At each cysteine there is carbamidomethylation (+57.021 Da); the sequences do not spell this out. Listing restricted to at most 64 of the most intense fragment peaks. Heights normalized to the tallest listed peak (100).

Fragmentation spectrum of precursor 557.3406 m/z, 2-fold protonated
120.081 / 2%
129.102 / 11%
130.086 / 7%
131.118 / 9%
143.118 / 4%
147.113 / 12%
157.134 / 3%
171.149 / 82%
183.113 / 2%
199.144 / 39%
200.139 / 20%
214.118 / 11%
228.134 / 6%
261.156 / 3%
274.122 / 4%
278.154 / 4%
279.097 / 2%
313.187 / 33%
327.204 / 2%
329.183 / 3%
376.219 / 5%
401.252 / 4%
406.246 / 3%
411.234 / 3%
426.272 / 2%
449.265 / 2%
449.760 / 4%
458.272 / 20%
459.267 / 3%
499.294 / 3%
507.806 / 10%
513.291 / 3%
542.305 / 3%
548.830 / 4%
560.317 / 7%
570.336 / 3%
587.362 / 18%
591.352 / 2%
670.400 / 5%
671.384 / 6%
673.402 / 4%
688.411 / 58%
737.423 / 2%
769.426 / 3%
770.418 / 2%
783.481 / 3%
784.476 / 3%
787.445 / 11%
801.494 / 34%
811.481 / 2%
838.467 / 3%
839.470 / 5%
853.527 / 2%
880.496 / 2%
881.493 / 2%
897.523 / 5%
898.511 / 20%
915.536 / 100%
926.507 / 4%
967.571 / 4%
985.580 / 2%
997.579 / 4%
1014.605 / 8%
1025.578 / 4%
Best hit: VVNLTGRLNK (almost certain)
Modifications: none | Chemical formula: C48H88N16O14 | Monoisotopic mass: 1112.6666 Da | Precursor error: +0.0 ppm | Matched intensity: 84% | Backbone bonds with an ion: 7 of 9 | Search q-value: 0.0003 | Protein match: 40S ribosomal protein S15Aa (LOC113507148, A0A7E5WY71) | Protein positions: 62-71 | Measured neutral mass: 1112.667 Da
What each peak is:
129.102	y(1)-H2O
130.086	y(1)-NH3
147.113	y(1)
171.149	a(2)
199.144	b(2)
200.139	internal NL-CO
214.118	internal VN
228.134	internal NL
261.156	y(2)
313.187	b(3)
327.204	internal VNL
329.183	internal NLT
401.252	y(7)^2
426.272	b(4)
449.265	y(8)-H2O^2
449.760	y(8)-NH3^2
458.272	y(8)^2
499.294	y(9)-NH3^2
507.806	y(9)^2
548.830	p-NH3^2
570.336	y(5)-NH3
587.362	y(5)
670.400	y(6)-H2O
671.384	y(6)-NH3
688.411	y(6)
783.481	y(7)-H2O
801.494	y(7)
853.527	b(8)
897.523	y(8)-H2O
898.511	y(8)-NH3
915.536	y(8)
967.571	b(9)
997.579	y(9)-NH3
1014.605	y(9)

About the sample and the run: The sample was prepared from Trichoplusia ni. Conditions of this sample: strain: High Five cells; material: purified recombinant human UBR4/KCMF1/CALM1 complex with copurified insect proteins; extract: HisTrap affinity and size-exclusion purification. Digestion of the proteins employed trypsin. Fragmentation was carried out by HCD, with Orbitrap Exploris 480 as the instrument.